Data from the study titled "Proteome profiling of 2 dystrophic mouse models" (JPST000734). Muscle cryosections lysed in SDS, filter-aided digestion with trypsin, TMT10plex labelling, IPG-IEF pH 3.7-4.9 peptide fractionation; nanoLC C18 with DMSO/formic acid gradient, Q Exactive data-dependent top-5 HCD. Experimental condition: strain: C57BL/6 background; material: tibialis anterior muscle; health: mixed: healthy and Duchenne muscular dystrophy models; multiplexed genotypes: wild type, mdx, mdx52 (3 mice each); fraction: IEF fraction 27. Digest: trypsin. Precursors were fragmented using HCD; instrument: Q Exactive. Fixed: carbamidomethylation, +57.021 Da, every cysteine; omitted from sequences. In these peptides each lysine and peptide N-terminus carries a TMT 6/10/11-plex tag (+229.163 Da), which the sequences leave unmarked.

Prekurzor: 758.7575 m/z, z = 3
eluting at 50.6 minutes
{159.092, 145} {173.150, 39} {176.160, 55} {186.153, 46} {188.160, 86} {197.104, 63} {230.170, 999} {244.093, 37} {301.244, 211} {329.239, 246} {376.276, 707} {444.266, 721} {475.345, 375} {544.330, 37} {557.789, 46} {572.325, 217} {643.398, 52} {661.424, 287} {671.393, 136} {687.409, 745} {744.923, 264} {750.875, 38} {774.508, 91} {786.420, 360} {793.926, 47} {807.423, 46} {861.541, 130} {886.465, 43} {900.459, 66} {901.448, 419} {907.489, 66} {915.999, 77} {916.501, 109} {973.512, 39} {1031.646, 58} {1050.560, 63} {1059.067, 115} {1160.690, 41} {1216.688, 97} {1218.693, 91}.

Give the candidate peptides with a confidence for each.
{"VDQVDDGREGLSLWVK": 0.99}

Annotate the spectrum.
whole tag 230.170 | y10 2+ 687.409 | b2 444.266 | y1 376.276 | b6 901.448 | y2 475.345 | b5 786.420 | y3 661.424 | y11 2+ 744.923 | b1 329.239 | b3 572.325 | a1 301.244 | W immonium 159.092 | b4 671.393 | y5 861.541 | y14 2+ 13C 916.501 | y4 774.508 | y14 2+ 915.999 | y14-NH3 2+ 907.489 | b14 2+ 900.459 | y7 1031.646 | a4 643.398 | y12-NH3 2+ 793.926 | b13 2+ 807.423 | b8 2+ 557.789 | y8 1160.690 | y15 2+ 973.512 | b12 2+ 750.875 | internal-DQ 244.093 | a3 544.330

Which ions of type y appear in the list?
y1, y2, y3, y4, y5, y7, y8, y10, y11, y14 and y15.

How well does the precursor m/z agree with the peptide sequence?
Theoretical m/z = 758.7547, thus error = +3.7 ppm.

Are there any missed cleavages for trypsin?
The chain stayed uncut after R8, which makes 1.